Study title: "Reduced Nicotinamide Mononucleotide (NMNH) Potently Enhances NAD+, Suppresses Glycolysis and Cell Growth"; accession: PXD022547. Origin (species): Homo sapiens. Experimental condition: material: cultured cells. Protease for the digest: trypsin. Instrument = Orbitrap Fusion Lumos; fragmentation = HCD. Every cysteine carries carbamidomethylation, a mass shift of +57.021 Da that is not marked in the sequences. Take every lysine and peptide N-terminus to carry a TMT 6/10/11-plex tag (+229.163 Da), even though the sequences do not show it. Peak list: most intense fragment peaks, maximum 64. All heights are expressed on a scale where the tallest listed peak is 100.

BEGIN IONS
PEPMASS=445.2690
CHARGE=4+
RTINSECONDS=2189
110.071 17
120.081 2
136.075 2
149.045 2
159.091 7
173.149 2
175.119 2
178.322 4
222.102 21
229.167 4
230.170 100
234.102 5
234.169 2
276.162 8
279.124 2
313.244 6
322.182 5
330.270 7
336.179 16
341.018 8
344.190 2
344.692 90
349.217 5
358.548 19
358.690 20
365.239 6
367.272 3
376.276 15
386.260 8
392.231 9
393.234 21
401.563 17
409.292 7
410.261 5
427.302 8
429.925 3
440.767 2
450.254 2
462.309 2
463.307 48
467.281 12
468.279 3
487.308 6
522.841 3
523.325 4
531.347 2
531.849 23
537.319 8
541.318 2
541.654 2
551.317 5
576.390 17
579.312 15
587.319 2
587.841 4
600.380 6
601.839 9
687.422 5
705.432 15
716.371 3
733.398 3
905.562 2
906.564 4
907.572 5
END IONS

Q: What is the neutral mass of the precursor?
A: With 1.00728 as the proton mass, (m/z − 1.00728) × 4 = 1777.047 Da.

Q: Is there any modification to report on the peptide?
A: No, none to report.

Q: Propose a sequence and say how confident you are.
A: YWHKEISK (prob. 0.99)

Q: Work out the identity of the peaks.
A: tag ion at 230.17; y2 at 463.31; y5 2+ at 531.85; b1 at 393.23; b3 2+ at 358.69; b4 3+ at 358.55; b5 3+ at 401.56; immonium H at 110.07; y3 at 576.39; y4 at 705.43; y1 at 376.28; b2 at 579.31; b5 2+ at 601.84; b4 2+ at 537.32; immonium W at 159.09; a1 at 365.24; y6 2+ at 600.38; internal KE at 487.31; a2 at 551.32; y4-H2O at 687.42; b3 at 716.37; y5-H2O 2+ at 522.84; immonium Y at 136.08; p-H2O 4+ at 440.77

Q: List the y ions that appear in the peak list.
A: y1, y2, y3, y4, y5 and y6.

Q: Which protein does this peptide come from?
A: Structural maintenance of chromosomes protein 4 (SMC4, Q9NTJ3), residues 1034 to 1041.